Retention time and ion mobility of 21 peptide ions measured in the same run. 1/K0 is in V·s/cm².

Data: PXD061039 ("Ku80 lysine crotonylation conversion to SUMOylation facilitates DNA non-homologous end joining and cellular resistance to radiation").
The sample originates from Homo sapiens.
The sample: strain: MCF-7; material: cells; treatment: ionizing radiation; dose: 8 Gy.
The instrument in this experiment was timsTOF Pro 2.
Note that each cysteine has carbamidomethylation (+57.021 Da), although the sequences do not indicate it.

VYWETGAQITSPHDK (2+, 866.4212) RT 24.9 min; 1/K0 = 1.124
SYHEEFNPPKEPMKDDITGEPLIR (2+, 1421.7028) RT 37.5 min; 1/K0 = 1.349
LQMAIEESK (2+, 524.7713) RT 16.9 min; 1/K0 = 0.861
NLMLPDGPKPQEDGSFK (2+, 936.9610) RT 34.2 min; 1/K0 = 1.116
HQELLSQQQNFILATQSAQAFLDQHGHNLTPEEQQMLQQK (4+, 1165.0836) RT 68.5 min; 1/K0 = 1.232
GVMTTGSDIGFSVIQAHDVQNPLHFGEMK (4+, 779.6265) RT 66.3 min; 1/K0 = 1.027
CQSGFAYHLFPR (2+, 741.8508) RT 35.6 min; 1/K0 = 1.078
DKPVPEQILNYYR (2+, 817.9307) RT 44.4 min; 1/K0 = 1.072
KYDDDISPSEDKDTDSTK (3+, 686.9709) RT 6.6 min; 1/K0 = 0.882
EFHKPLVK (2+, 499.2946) RT 2.4 min; 1/K0 = 0.866
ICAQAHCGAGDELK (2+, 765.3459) RT 6.6 min; 1/K0 = 1.043
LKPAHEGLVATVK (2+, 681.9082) RT 7.8 min; 1/K0 = 1.011
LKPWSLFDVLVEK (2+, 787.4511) RT 77.5 min; 1/K0 = 1.067
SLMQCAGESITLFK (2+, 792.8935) RT 58.0 min; 1/K0 = 1.065
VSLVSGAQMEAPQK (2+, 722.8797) RT 25.1 min; 1/K0 = 1.007
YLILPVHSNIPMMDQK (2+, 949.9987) RT 56.0 min; 1/K0 = 1.176
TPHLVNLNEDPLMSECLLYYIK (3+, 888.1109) RT 78.9 min; 1/K0 = 1.019
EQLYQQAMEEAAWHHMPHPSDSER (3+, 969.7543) RT 40.7 min; 1/K0 = 1.072
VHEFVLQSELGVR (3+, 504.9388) RT 38.1 min; 1/K0 = 0.790
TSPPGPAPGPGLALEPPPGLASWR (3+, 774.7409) RT 70.0 min; 1/K0 = 0.996
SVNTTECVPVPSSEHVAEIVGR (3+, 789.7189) RT 40.3 min; 1/K0 = 0.946